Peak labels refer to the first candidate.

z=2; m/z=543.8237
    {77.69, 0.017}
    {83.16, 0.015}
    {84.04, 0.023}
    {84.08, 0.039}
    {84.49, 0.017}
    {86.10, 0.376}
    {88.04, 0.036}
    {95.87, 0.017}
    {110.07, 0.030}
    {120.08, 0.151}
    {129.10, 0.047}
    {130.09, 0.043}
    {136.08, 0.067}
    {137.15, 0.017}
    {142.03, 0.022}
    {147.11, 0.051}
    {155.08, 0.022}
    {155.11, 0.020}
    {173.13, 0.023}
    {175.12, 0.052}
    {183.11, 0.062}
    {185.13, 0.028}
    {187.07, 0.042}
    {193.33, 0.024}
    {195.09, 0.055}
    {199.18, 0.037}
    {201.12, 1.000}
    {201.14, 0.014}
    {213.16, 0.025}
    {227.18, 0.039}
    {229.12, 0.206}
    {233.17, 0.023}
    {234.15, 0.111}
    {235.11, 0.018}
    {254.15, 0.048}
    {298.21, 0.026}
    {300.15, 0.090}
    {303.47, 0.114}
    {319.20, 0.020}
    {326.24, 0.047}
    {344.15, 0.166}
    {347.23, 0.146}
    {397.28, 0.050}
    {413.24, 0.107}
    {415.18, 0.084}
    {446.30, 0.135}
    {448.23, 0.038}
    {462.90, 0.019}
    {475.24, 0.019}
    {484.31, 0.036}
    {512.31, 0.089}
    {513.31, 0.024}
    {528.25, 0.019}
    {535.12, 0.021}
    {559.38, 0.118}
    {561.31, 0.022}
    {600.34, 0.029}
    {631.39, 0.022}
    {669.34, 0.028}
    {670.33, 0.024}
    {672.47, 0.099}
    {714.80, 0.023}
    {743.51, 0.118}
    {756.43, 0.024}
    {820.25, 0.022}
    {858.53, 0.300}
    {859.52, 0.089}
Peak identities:
147.11  y1+
234.15  y2+
347.23  y3+
446.30  y4+
559.38  y5+
672.47  y6+
743.51  y7+
858.53  y8+
229.12  b2+
344.15  b3+
415.18  b4+
129.10  y1-H2O+
130.09  y1-NH3+
88.04  a1+
201.12  a2+
185.13  AL internal
187.07  DA internal
199.18  LI-CO internal
213.16  IV internal
227.18  LI internal
298.21  ALI internal
300.15  LDA internal
326.24  LIV internal
397.28  ALIV internal
413.24  LDAL internal
84.08  Imm-K-NH3
86.10  Imm-L/I
Plausible peptides:
1) DLDALIVISK	0.99
Mods: none
Chemical formula: C49H87N11O16
Matched intensity: 72%
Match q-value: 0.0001
Precursor neutral mass: 1085.633 Da

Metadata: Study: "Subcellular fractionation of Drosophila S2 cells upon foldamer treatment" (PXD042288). Taxonomy: Drosophila melanogaster. Sample conditions: material: cultured cells; medium: Schneider's Drosophila medium; time: 48 h. Digestion was done with trypsin. MS instrument: Q Exactive HF | fragmentation: HCD.